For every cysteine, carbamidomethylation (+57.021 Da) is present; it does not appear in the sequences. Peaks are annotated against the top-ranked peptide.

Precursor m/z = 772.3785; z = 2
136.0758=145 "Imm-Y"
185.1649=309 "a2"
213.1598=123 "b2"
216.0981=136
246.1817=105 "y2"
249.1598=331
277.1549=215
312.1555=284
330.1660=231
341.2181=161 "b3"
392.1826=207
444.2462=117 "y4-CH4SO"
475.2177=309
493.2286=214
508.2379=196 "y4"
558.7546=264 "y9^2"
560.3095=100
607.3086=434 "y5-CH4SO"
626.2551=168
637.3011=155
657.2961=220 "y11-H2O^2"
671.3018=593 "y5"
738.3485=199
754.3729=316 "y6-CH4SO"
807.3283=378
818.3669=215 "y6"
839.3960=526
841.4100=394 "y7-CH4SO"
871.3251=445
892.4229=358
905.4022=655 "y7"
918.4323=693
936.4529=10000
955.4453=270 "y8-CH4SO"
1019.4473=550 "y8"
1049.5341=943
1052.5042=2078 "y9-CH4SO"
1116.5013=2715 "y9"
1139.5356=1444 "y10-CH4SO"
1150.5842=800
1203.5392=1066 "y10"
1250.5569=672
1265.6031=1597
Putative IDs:
- LVQSPNSFYM[Oxidation]DVK (very high, 99%)
Theoretical neutral mass: 1542.7388 Da | Share of listed intensity explained: 39% | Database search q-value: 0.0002 | Source protein: 40S ribosomal protein S27 (PPAR00522_LOCUS13828, A0A7S0V6I5) | Position in protein: 43-55 | Order not shown by the fragments: L1-V2, M10-D11, V12-K13

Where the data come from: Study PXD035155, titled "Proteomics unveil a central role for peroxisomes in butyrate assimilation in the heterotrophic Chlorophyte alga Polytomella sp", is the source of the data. Source species: Polytomella sp. SAG 198.80. Sample details: strain: SAG 198.80; material: cells; medium: HBP medium with butyrate (1 gC/L); time: exponential growth phase. The enzyme used for digestion was trypsin. Instrument = Q Exactive HF.